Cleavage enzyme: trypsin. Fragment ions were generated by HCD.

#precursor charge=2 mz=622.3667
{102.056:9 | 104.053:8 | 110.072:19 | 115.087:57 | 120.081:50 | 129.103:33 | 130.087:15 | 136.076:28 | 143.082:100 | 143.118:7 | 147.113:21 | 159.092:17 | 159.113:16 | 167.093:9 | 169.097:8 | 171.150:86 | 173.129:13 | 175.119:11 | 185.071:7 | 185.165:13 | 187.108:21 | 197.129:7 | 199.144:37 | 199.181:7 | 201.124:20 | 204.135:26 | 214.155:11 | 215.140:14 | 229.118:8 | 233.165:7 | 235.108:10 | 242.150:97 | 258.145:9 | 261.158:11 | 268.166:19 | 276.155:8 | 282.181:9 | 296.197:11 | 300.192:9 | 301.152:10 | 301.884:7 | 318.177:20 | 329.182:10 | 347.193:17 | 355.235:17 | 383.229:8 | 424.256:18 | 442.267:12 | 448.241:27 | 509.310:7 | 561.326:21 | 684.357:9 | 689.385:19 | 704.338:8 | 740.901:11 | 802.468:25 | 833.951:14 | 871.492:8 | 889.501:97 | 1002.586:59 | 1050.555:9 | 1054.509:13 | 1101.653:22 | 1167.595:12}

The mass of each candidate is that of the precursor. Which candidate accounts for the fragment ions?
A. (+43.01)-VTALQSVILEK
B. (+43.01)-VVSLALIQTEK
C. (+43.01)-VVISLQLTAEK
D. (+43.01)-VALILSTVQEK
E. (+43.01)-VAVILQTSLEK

Final answer: C, (+43.01)-VVISLQLTAEK.

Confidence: almost certain, 99%
Matched peaks:
y1 147.113
y2 276.155
y3 347.193
y4 448.241
y5 561.326
y6 689.385
y7 802.468
y8 889.501
y9 1002.586
y10 1101.653
b1 143.082
b2 242.150
b3 355.235
b4 442.267
y1-H2O 129.103
y1-NH3 130.087
y2-H2O 258.145
y3-H2O 329.182
y8-H2O 871.492
b4-H2O 424.256
a1 115.087
a2 214.155
internal IS-CO 173.129
internal LT-H2O 197.129
internal IS 201.124
internal LT 215.140
internal VIS-H2O 282.181
internal VIS 300.192
imm(E) 102.056